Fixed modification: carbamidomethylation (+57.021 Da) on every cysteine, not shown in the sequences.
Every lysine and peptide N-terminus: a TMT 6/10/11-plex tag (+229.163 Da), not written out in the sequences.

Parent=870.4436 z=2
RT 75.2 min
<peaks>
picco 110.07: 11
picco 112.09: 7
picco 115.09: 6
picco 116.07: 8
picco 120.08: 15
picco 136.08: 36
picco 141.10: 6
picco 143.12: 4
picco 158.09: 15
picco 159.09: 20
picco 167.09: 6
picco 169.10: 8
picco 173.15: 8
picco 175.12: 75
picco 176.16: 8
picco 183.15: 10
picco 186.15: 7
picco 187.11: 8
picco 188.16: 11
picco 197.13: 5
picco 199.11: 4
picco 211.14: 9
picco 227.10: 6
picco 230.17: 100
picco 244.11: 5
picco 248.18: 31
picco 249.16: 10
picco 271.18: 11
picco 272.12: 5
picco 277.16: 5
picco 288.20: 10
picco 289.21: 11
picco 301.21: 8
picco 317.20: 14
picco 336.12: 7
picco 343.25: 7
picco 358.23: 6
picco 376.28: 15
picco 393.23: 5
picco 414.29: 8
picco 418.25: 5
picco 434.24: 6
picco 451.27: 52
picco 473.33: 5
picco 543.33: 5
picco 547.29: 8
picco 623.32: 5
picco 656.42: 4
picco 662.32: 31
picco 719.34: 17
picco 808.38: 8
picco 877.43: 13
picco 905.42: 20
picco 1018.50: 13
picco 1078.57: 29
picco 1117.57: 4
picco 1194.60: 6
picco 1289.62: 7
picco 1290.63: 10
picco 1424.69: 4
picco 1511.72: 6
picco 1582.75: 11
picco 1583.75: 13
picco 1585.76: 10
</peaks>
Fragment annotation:
175.12 y1 +R
288.20 y2 +L
451.27 y3 +Y
623.32 y5 +GD
1078.57 y9
317.20 b1 +S
418.25 b2 +T
547.29 b3 +E
662.32 b4 +D
719.34 b5 +G
905.42 b6 +W
1018.50 b7 +L
1117.57 b8 +V
1289.62 b10 +GD
158.09 y1-NH3
271.18 y2-NH3
434.24 y3-NH3
289.21 a1
877.43 a6
244.11 int. GW
249.16 int. YL-CO
272.12 int. VGD
277.16 int. YL
336.12 int. GDY
112.09 imm. R-NH3
136.08 imm. Y
159.09 imm. W
230.17 cleaved tag
1290.63 b10 isotope
Candidates:
1) STEDGWLVGDYLR, near certain, 99%
Molecular formula: C75[13C]4H119N18[15N]O25; Calculated monoisotopic mass: 1738.8729 Da; Precursor mass error: -0.1 ppm; Matched intensity: 65%; Cleavages seen: 11 of 12; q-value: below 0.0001; Residues the ladder does not order: G9-D10

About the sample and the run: The sample was sourced from Synechococcus elongatus PCC 7942 = FACHB-805. Sample conditions: strain: PCC 7942. Cleavage enzyme: trypsin. Spectra from Q Exactive HF.